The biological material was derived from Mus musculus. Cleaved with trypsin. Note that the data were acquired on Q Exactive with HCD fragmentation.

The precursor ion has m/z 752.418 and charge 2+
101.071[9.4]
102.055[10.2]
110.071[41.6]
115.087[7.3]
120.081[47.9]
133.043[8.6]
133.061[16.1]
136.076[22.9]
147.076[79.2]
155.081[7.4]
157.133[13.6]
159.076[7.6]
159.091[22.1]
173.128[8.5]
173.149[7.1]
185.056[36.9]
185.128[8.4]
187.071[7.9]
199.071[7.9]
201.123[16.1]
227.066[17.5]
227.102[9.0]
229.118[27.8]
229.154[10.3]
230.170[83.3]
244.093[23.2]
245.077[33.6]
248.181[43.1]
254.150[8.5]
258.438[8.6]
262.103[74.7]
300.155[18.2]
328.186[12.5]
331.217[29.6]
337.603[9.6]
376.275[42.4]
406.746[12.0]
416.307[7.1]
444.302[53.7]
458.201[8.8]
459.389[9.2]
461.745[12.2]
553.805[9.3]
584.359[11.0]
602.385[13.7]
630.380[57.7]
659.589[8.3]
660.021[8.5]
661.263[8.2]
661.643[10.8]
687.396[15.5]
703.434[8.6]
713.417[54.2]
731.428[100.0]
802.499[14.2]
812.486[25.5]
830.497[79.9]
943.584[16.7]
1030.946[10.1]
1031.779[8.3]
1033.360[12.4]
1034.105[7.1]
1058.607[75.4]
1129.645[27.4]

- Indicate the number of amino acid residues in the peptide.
  It contains 11 residues.

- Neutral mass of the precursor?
  1502.821 Da, obtained as 2 × (m/z − 1.00728).

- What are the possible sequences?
  [TMT6plex]-TLWTVLDAIDQ
Posterior probability: 99%

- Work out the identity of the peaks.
  Imm-Q	101.071
y1	147.076
internal-AI-CO	157.133
internal-DA-CO	159.076
Imm-W	159.091
internal-TV-CO	173.128
internal-AI	185.128
internal-DA	187.071
internal-TV	201.123
internal-LD	229.118
intact tag	230.170
y2-H2O	244.093
y2-NH3	245.077
y2	262.103
internal-LDA	300.155
internal-VLD	328.186
b1	331.217
a2	416.307
b2	444.302
a3	602.385
b3	630.380
a4	703.434
b4-H2O	713.417
b4	731.428
a5	802.499
b5-H2O	812.486
b5	830.497
b6	943.584
b7	1058.607
b8	1129.645

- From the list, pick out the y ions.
  y1 and y2.

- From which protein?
  Phosphoglycerate mutase 1 (Pgam1, Q9DBJ1), residues 66 to 76.

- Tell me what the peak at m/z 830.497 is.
  The annotation at m/z 830.497 is b5, which stands for the first 5 residues (TLWTV), charge 1+.